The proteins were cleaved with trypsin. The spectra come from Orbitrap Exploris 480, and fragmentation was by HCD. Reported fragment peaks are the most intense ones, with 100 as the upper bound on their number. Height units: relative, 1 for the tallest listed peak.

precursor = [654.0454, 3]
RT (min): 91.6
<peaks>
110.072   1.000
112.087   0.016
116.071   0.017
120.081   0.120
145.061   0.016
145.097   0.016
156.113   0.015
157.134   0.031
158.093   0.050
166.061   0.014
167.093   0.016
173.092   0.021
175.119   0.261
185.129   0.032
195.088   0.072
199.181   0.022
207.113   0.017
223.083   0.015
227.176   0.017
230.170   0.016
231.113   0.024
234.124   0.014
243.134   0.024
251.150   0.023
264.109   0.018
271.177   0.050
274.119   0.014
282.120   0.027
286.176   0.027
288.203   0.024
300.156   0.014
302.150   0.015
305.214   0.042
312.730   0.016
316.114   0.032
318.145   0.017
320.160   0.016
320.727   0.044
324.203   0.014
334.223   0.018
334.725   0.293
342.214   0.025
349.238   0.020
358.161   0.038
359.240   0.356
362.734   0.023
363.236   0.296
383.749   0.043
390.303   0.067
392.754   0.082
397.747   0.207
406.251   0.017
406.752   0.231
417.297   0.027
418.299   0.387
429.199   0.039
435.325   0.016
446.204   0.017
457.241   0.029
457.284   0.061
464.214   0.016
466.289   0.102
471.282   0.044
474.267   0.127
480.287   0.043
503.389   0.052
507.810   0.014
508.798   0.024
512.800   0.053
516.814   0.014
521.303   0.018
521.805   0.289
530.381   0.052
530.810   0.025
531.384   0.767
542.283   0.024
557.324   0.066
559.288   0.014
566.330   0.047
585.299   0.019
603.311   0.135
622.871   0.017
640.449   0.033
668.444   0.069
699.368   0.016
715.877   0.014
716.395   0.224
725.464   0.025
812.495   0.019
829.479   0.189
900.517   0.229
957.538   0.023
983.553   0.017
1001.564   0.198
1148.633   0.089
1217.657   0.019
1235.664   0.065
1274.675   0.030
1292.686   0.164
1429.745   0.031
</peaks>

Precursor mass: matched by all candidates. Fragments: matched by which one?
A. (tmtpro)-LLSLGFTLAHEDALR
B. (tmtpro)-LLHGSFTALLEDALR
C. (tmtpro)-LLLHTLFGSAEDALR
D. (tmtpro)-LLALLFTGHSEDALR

B

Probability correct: 99%
Matched peaks: 110.07 is immonium H, 112.09 is immonium R-NH3, 120.08 is immonium F, 145.06 is int GS, 145.10 is int TA-CO, 157.13 is int AL-CO, 158.09 is y1-NH3, 167.09 is int HG-CO, 173.09 is int TA, 175.12 is y1, 185.13 is int AL, 195.09 is int HG, 199.18 is int LL-CO, 227.18 is int LL, 243.13 is int LE, 251.15 is int LH, 264.11 is int HGS-H2O, 271.18 is y2-NH3, 282.12 is int HGS, 286.18 is int TAL, 288.20 is y2, 300.16 is int DAL, 302.15 is int FTA-H2O, 305.21 is whole tag, 316.11 is int EDA, 320.16 is int FTA, 334.73 is b3^2, 342.21 is y3-NH3, 358.16 is int LED, 359.24 is y3, 363.24 is b4^2, 390.30 is a1, 397.75 is b5-H2O^2, 406.75 is b5^2, 418.30 is b1, 429.20 is int LEDA, 457.24 is y4-NH3, 471.28 is b6-H2O^2, 474.27 is y4, 480.29 is b6^2, 503.39 is a2, 521.81 is b7-H2O^2, 530.81 is b7^2, 531.38 is b2, 557.32 is b8-H2O^2, 566.33 is b8^2, 585.30 is y5-H2O, 603.31 is y5, 622.87 is b9^2, 640.45 is a3, 668.44 is b3, 699.37 is y6-NH3, 716.40 is y6, 725.46 is b4, 812.50 is b5, 829.48 is y7, 900.52 is y8, 983.55 is y9-H2O, 1001.56 is y9, 1148.63 is y10, 1217.66 is y11-H2O, 1235.66 is y11, 1274.68 is y12-H2O, 1292.69 is y12, 1429.75 is y13